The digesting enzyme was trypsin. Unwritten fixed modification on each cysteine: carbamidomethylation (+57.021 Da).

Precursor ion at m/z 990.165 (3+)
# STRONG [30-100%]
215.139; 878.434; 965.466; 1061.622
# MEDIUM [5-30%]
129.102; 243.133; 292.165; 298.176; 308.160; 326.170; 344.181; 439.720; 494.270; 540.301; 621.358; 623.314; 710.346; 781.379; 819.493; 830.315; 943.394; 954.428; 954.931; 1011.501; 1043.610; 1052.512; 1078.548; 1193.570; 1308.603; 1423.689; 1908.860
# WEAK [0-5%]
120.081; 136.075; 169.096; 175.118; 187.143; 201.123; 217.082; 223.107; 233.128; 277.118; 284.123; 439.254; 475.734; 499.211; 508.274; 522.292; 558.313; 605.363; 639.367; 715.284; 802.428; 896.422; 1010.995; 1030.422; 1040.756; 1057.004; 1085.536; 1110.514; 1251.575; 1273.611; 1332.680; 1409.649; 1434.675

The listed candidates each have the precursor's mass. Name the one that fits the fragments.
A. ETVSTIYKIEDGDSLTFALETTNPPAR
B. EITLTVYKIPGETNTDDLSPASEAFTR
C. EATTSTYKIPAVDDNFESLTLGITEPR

B, namely EITLTVYKIPGETNTDDLSPASEAFTR.

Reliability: 0.99
Ion assignments: y8 at 878.434, y9 at 965.466, a2 at 215.139, b9 at 1061.622, y18++ 13C at 954.931, y18++ at 954.428, b3-H2O at 326.170, b3 at 344.181, y11 at 1193.570, y8++ at 439.720, b9-H2O at 1043.610, b2 at 243.133, y12 at 1308.603, y10 at 1078.548, y6 at 710.346, y4 at 494.270, b5-H2O at 540.301, int(YK) at 292.165, y7 at 781.379, int(LSP) at 298.176, y5 at 623.314, b4-H2O at 439.254, b7-H2O at 802.428, int(PGE) at 284.123, b6-H2O at 639.367, int(TD) at 217.082, y1 at 175.118, y13 at 1409.649, b24++ at 1273.611, b5 at 558.313, immonium Y at 136.075, b20-H2O++ at 1085.536, int(PA) at 169.096, int(PGETN) at 499.211, immonium F at 120.081, int(TV) at 201.123